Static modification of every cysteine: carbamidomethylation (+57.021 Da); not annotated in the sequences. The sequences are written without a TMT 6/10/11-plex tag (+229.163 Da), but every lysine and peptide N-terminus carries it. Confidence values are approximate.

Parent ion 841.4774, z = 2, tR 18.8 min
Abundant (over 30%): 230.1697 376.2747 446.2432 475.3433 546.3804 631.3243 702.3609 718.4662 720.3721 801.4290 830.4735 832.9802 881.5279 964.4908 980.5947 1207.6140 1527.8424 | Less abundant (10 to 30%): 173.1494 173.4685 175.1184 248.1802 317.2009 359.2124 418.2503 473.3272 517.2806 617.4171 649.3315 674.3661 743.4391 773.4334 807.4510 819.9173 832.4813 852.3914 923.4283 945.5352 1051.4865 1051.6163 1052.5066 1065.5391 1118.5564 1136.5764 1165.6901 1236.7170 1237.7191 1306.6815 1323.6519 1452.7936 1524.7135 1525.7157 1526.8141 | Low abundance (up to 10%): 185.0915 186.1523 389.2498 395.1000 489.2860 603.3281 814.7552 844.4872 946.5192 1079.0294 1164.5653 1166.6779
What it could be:
  SEANAVYTAAVK [0.99]
Theoretical neutral mass: 1680.9452 Da
Mass error: -3.0 ppm
Protein's organism: Chaetomium thermophilum
Stretches of unproven order: none
Labelled peaks:
y1 +K: 376.27
y2 +V: 475.34
y3 +A: 546.38
y4 +A: 617.42
y5 +T: 718.47
y6 +Y: 881.53
y7 +V: 980.59
y10 +ANA: 1236.72
b1 +S: 317.20
b2 +E: 446.24
b3 +A: 517.28
b4 +N: 631.32
b5 +A: 702.36
b6 +V: 801.43
b7 +Y: 964.49
b8 +T: 1065.54
b9 +A: 1136.58
b10 +A: 1207.61
b11 +V: 1306.68
b9-H2O: 1118.56
a2: 418.25
a3: 489.29
a4: 603.33
a5: 674.37
a6: 773.43
tag ion: 230.17
y10 iso1: 1237.72

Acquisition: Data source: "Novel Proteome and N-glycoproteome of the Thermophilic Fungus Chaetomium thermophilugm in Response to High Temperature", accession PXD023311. Derived from Thermochaetoides thermophila. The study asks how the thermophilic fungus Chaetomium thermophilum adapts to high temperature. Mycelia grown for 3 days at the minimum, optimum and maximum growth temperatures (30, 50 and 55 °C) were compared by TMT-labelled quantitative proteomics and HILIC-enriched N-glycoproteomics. Recorded for this sample: strain: CGMCC 3.17990; material: mycelium; medium: CCM medium; time: 3 days growth; temperature: 30, 50 and 55 °C mixed in one TMT set; fraction: 3. Enzymatic digestion was performed using trypsin. Acquisition: HCD on Q Exactive Plus.